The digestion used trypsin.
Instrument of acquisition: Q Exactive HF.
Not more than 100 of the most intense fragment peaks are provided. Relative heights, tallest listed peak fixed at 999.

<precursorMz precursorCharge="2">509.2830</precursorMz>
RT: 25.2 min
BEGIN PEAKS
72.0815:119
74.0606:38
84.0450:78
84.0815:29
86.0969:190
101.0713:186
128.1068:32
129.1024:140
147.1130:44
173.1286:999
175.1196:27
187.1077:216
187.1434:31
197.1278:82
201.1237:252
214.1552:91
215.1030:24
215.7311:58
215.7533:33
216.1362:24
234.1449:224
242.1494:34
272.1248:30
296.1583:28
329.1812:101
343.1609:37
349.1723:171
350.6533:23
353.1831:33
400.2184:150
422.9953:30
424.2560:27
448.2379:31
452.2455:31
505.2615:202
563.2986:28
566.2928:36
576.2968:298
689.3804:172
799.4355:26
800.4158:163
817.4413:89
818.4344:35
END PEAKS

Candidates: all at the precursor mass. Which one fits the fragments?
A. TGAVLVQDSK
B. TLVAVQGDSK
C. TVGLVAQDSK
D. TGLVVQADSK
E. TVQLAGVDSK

Option E. Ion types: b and y; matched: 6 for A, 3 for B, 5 for C, 3 for D and 10 for E.

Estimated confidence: confident, 99%
Fragment ions: {"a2": 173.1286, "y6": 576.2968, "b2": 201.1237, "y2": 234.1449, "int(VD-CO)": 187.1077, "y5": 505.2615, "imm L/I": 86.0969, "imm Q": 101.0713, "y7": 689.3804, "y3": 349.1723, "y8-NH3": 800.4158, "y8-H2O²⁺": 400.2184, "y1-H2O": 129.1024, "imm V": 72.0815, "b3": 329.1812, "int(QL-CO)": 214.1552, "y8": 817.4413, "imm Q-NH3": 84.0450, "y1": 147.1130, "a1": 74.0606, "int(AGVD)": 343.1609, "int(QL)": 242.1494, "y4": 448.2379, "int(GVD)": 272.1248, "imm K-NH3": 84.0815, "b4-H2O": 424.2560, "y8-H2O": 799.4355, "int(VD)": 215.1030, "y2-H2O": 216.1362}